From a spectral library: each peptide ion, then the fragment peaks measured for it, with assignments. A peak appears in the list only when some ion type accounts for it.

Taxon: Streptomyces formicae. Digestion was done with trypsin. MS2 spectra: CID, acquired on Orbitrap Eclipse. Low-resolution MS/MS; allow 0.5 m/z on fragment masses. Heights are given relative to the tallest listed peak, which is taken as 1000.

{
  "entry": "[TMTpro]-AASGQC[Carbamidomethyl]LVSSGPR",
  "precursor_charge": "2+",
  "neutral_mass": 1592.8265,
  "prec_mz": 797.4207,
  "Mz": [376.19, 447.26, 503.18, 534.32, 602.33, 715.49, 719.43, 788.53, 875.35, 992.49, 1060.50, 1091.63, 1147.57, 1178.58, 1218.57, 1219.59],
  "h": [402, 207, 188, 156, 118, 120, 151, 899, 149, 193, 371, 506, 684, 196, 1000, 127],
  "annotation": ["b1", "b2", "y5", "b3", "y6", "y7", "b5", "precursor-H2O²⁺", "y8", "b7", "y10", "b8", "y11", "b9", "y12", "y12+i"]
}
Estimated probability: 99%

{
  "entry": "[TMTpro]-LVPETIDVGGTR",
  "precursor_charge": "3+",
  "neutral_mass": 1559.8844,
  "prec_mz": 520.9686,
  "Mz": [333.16, 359.16, 372.23, 390.20, 391.16, 409.64, 418.26, 419.25, 422.77, 470.29, 479.29, 489.30, 490.20, 517.35, 527.81, 536.75, 586.30, 604.31, 605.33, 614.86, 717.42, 743.48, 818.43, 844.53, 1072.58],
  "h": [341, 106, 129, 967, 144, 146, 514, 77, 223, 1000, 318, 407, 111, 195, 71, 290, 948, 881, 194, 518, 143, 134, 142, 156, 77],
  "annotation": ["y3", "y7²⁺", "y4-H2O or b4²⁺", "y4", "y4+i", "y8²⁺", "b1", "b1+i", "b5²⁺", "b6-H2O²⁺", "b6²⁺", "y5", "y5+i", "b2", "b7-H2O²⁺", "b7²⁺", "b8²⁺", "y6", "y6+i", "b9²⁺", "y7", "b4", "y8", "b5", "b7"]
}
Estimated probability: 99%

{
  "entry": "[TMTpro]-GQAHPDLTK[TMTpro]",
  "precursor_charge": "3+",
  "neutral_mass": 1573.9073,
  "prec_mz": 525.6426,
  "Mz": [349.66, 430.31, 439.25, 451.28, 455.72, 507.84, 512.27, 519.68, 552.41, 561.28, 562.80, 665.45, 666.46, 698.38, 699.35, 780.47, 877.53, 878.52],
  "h": [425, 171, 1000, 260, 464, 87, 183, 516, 341, 326, 81, 305, 75, 897, 284, 91, 469, 171],
  "annotation": ["b4²⁺", "y5-H2O²⁺", "y5²⁺", "y1", "b6²⁺", "y6²⁺", "b7²⁺", "precursor-H2O³⁺", "y2", "b3", "b8²⁺", "y3", "y3+i", "b4", "b4+i", "y4", "y5", "y5+i"]
}
Estimated probability: 99%